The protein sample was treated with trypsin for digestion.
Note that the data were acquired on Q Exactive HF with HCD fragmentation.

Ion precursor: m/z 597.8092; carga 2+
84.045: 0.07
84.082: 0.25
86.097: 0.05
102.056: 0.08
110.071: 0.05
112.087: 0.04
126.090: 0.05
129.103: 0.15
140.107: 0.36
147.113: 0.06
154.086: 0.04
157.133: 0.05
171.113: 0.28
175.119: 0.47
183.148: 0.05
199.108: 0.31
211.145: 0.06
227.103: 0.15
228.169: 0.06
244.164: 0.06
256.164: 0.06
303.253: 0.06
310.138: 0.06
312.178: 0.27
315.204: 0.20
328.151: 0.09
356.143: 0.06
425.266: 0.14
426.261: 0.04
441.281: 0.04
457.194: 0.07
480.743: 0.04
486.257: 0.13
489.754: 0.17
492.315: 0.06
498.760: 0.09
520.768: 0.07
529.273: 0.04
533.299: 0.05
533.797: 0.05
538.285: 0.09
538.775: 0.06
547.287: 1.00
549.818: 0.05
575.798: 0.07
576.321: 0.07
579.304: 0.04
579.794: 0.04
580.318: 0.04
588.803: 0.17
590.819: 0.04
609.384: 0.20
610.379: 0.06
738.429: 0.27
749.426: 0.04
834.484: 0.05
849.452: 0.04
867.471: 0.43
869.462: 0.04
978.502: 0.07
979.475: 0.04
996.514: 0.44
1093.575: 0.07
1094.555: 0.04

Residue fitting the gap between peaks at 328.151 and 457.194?
The spacing of 129.043 matches glutamate (E), whose residue mass is 129.043.

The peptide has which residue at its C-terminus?
Arginine, symbol R.

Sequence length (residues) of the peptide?
The peptide has 9 residues.

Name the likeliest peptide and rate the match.
TPEEEK(prop)LHR
Posterior probability: 0.90

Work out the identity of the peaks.
84.045: imm(E-H2O); 86.097: imm(L/I); 102.056: imm(E); 110.071: imm(H); 112.087: imm(R-NH3); 171.113: a2; 175.119: y1; 199.108: b2; 227.103: int PE; 310.138: b3-H2O; 312.178: y2; 328.151: b3; 356.143: int PEE; 425.266: y3; 457.194: b4; 489.754: y7-H2O++; 498.760: y7++; 538.285: y8-H2O++; 538.775: y8-NH3++; 547.287: y8++; 588.803: prec-H2O++; 609.384: y4; 738.429: y5; 867.471: y6; 978.502: y7-H2O; 996.514: y7; 1093.575: y8

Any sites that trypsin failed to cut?
Zero missed sites.

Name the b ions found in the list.
b2, b3 and b4.

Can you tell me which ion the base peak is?
The peak at m/z 547.287 comes from y8++, that is, the last 8 residues (PEEEKLHR), charge 2+.

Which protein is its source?
VIP36-like protein (LMAN2L, Q9H0V9), residues 279 to 287.